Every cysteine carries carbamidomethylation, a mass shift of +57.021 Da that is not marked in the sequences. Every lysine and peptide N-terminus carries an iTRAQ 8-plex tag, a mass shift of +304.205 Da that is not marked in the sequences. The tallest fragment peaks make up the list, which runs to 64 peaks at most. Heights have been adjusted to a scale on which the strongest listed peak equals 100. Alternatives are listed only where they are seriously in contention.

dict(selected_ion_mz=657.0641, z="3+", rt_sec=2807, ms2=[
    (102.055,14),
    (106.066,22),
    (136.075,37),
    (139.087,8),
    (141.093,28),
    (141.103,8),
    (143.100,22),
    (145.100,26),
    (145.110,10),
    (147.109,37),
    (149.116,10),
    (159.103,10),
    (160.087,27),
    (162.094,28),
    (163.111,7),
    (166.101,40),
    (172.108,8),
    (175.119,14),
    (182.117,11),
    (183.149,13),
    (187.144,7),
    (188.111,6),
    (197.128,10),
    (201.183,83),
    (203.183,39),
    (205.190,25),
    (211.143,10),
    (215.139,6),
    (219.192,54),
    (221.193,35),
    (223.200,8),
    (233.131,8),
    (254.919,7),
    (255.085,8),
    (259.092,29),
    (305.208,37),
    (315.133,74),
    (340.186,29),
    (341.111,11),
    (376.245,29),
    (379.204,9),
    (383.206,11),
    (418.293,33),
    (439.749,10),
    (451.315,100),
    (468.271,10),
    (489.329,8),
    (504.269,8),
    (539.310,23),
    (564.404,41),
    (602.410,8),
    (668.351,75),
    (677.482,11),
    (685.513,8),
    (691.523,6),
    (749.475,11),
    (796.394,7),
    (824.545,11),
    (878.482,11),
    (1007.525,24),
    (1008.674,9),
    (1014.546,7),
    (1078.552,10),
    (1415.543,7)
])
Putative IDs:
* AYEPLEALTLLK - very strong
Modified residues: only the fixed ones
Elemental formula: C78[13C]14H153N19[15N]2O25
Calculated mass: 1968.1757 Da
Mass error: -2.6 ppm
Explained intensity: 32%
Backbone bonds with an ion: 9 of 11
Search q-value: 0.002
Protein match: Large ribosomal subunit protein uL1 (rplA, B0JNQ5)
Order not shown by the fragments: P4-L5, L8-T9
Assigned peaks: {"y1": 451.315, "b3": 668.351, "y2": 564.404, "tag ion": 305.208, "Imm-Y": 136.075, "internal EPL": 340.186, "b1": 376.245, "b6": 1007.525, "b2": 539.310, "Imm-E": 102.055, "y3": 677.482, "b5": 878.482, "b7": 1078.552}

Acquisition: Species of origin: Microcystis aeruginosa. Cells ground in liquid nitrogen, TCA/acetone precipitation, SDT lysis, FASP trypsin digestion, 8-plex iTRAQ labelling, pooled, SCX fractionation into 15 fractions, C18 nanoLC-MS/MS (60 min) on Q Exactive, positive mode, top-10 HCD. Digestion was done with trypsin. Fragmentation was carried out by HCD, with Q Exactive HF as the instrument.